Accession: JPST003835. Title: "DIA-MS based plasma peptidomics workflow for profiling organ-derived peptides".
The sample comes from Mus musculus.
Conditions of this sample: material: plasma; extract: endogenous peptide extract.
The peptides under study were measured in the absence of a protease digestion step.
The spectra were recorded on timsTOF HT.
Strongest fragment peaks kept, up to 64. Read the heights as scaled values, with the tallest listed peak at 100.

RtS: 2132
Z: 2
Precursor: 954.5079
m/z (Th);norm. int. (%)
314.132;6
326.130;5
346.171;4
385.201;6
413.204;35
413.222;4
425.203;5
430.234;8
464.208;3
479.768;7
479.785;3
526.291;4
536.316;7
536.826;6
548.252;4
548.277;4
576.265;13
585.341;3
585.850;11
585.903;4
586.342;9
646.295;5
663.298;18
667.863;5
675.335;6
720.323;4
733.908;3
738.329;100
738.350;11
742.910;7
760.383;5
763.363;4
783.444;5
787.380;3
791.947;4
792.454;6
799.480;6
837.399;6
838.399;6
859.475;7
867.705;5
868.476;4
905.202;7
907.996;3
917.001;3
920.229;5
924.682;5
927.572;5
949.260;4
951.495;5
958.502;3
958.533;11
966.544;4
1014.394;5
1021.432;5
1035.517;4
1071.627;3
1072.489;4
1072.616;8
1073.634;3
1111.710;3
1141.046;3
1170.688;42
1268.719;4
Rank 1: ATAKPQYVVLVPSEVYSG
Posterior probability: 90%
Order not fixed by the main ion series: A1-T2, A3-V8, P12-E14, Y16-S17
Interpreted peaks: 738.329 (y7), 1170.688 (b11), 413.204 (int(VPSE)), 663.298 (int(PSEVYS)), 576.265 (int(PSEVY)), 585.850 (b11++), 958.533 (b9), 536.316 (b10++), 859.475 (b8), 479.768 (b9++), 792.454 (b15++ 13C), 838.399 (y8 13C), 837.399 (y8), 326.130 (y3), 783.444 (b15-NH3++), 425.203 (y4), 791.947 (b15++), 868.476 (y16++), 720.323 (y7-H2O), 733.908 (b14-NH3++), 1071.627 (b10), 917.001 (b17++), 907.996 (b17-H2O++)